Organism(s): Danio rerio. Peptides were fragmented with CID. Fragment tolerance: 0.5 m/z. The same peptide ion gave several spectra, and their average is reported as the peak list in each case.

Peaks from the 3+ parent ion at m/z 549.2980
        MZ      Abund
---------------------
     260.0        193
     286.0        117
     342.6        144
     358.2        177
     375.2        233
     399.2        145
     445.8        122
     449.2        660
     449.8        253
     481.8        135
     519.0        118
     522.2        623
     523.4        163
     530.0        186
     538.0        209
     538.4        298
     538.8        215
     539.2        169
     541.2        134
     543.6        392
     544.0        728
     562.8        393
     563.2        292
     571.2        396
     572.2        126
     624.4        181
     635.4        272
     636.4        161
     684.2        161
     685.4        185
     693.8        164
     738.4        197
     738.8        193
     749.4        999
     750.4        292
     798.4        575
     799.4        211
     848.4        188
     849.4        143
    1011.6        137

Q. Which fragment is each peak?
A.
m/z 375.2: y3
m/z 522.2: y4
m/z 635.4: y5
m/z 749.4: y6
m/z 848.4: y7
m/z 481.8: y8 2+
m/z 538.4: y9 2+
m/z 624.4: y11 2+
m/z 738.4: y13 2+
m/z 286.0: b3
m/z 399.2: b4
m/z 571.2: b6
m/z 342.6: b7 2+
m/z 798.4: b8
m/z 449.2: b9 2+
m/z 1011.6: b10
m/z 562.8: b11 2+
m/z 693.8: b13 2+
m/z 358.2: y3-NH3
m/z 543.6: precursor-H2O 3+
m/z 572.2: b6 isotope
m/z 799.4: b8 isotope

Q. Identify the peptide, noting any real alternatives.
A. VADIGDINVNLFDLK
How sure: near certain, 99%
Lower-ranked matches: none

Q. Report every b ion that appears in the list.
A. b3, b4, b6, b7, b8, b9, b10, b11 and b13.

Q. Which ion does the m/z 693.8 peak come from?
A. The peak at m/z 693.8 comes from b13 2+, that is, the first 13 residues (VADIGDINVNLFD), charge 2+.